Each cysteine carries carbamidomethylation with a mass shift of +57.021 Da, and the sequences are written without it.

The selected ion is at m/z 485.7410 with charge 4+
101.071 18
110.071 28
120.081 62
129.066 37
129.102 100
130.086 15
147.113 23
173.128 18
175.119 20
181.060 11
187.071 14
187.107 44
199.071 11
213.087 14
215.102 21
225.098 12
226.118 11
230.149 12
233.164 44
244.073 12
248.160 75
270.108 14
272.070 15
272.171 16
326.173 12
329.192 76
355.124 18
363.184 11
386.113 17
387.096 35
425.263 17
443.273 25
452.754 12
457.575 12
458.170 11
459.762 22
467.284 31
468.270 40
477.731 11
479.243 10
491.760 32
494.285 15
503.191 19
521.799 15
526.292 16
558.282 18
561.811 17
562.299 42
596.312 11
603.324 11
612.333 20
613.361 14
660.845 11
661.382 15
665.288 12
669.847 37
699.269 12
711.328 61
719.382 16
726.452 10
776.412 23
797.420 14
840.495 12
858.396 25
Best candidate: QCDVVDTAFKN[Deamidated]GLKDTK (near certain)
Modified residues: deamidation on N11
Bonds covered: 11 of 16
From protein: Tektin-1 (TEKT1, Q969V4)
Position in protein: 256-272
Species: Homo sapiens
Neutral mass: 1938.935 Da
Order not fixed by the main ion series: Q1-V4, G12-K14
Fragment matches: a(1)+ (101.071), Imm-F (120.081), y(1)-H2O+ (129.102), y(1)-NH3+ (130.086), y(1)+ (147.113), y(2)-H2O+ (230.149), y(2)+ (248.160), b(2)-NH3+ (272.070), y(3)+ (363.184), b(3)-H2O+ (386.113), b(3)-NH3+ (387.096), y(8)++ (452.754), b(4)+ (503.191), y(9)++ (526.292), y(10)++ (561.811), y(11)-H2O++ (603.324), y(11)++ (612.333), y(12)-H2O++ (660.845), y(6)+ (661.382), y(12)++ (669.847), b(6)-H2O+ (699.269), y(13)++ (719.382), y(7)+ (776.412)

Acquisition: The sample derives from Homo sapiens. Experimental condition: material: ejaculated spermatozoa. Peptides were produced with trypsin as the protease. Dissociation method: HCD.